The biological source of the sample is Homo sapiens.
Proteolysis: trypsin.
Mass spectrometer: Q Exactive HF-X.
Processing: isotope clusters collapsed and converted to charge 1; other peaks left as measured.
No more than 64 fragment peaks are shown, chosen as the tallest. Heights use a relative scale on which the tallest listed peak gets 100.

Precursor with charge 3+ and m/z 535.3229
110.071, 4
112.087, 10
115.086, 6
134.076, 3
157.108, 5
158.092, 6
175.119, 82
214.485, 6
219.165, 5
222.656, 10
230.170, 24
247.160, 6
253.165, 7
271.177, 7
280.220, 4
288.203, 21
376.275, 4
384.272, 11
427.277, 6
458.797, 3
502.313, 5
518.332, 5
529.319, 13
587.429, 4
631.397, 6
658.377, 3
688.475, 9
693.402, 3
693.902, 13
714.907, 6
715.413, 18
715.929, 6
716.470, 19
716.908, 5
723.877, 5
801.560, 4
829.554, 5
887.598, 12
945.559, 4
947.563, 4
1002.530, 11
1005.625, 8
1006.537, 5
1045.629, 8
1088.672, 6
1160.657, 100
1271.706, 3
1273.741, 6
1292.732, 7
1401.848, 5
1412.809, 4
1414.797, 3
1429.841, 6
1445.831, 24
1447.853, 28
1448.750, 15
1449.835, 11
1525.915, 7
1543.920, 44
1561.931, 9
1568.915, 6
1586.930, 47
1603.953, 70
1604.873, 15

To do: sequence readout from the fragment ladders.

The precursor has m/z 535.3229 and charge 3+, which gives a neutral mass of 1602.947 Da.

b series from the N-terminal end, starting value H+ (1.007):
b1 587.429: +586.422 = K(+229.16) with the terminal +229.16
b2 716.470: +129.041 = E
b3 829.554: +113.084 = L/I
b5 1045.629: +216.075 = a gap consistent with D + T, or E + S
b6 1160.657: +115.028 = D
b7 1273.741: +113.084 = L/I
b8 1429.841: +156.100 = R
Remainder from the last b ion to MH+ minus water: 156.10 = R

Combined: (tmt)-K(tmt)EL<216.075>DLRR. These steps give only the mass of each gap. Each L may be isoleucine.

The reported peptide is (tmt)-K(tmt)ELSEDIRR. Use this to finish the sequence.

SE accounts for the 216.075 gap (calc. 216.075).
Total: 1602.946 Da calculated, 1602.947 Da from the precursor.

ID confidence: 0.99
Assignments: immonium R-NH3 = 112.09, y1-H2O = 157.11, y1-NH3 = 158.09, y1 = 175.12, y3^2 = 222.66, intact tag = 230.17, y3-NH3 = 427.28, b4^2 = 458.80, parent-H2O^3 = 529.32, b1 = 587.43, a2 = 688.48, b2 = 716.47, a3 = 801.56, b3 = 829.55, b5 = 1045.63, b6 = 1160.66, b7 = 1273.74, a8 = 1401.85, b8-NH3 = 1412.81, b8 = 1429.84, parent = 1603.95